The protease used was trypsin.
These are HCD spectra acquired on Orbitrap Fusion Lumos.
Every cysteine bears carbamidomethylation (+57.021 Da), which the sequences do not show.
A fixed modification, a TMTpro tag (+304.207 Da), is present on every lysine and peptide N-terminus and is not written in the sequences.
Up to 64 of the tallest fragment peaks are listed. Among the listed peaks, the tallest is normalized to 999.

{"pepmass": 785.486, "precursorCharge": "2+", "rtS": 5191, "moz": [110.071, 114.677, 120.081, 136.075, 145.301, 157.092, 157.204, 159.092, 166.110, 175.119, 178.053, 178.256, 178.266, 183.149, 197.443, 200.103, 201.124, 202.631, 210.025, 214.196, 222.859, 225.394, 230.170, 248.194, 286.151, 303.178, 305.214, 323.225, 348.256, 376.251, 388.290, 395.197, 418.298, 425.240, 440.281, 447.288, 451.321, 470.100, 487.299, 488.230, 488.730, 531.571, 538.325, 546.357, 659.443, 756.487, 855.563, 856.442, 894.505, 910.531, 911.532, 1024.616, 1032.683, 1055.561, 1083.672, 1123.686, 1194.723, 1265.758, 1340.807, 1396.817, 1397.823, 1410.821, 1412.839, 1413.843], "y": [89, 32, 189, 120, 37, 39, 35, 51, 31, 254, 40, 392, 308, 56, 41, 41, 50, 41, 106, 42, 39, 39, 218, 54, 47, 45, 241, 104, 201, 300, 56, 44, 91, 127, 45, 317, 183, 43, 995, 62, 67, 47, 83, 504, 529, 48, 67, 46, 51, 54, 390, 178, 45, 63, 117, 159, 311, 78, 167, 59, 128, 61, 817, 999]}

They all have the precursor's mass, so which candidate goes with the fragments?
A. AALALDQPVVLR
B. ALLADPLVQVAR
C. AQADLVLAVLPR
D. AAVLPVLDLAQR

Which one? D, AAVLPVLDLAQR. In terms of matched b and y ions, the counts are 5 for A, 3 for B, 3 for C and 14 for D.

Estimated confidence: almost certain, 99%
Fragment assignments: 175.119 is y1 +R | 303.178 is y2 +Q | 487.299 is y4 +LA | 911.532 is y8 | 1024.616 is y9 +L | 1123.686 is y10 +V | 1194.723 is y11 +A | 376.251 is b1 +A | 447.288 is b2 +A | 546.357 is b3 +V | 659.443 is b4 +L | 756.487 is b5 +P | 855.563 is b6 +V | 1083.672 is b8 +LD | 286.151 is y2-NH3 | 894.505 is y8-NH3 | 348.256 is a1 | 200.103 is internal AQ | 425.240 is internal PVLD | 538.325 is internal PVLDL | 305.214 is cleaved tag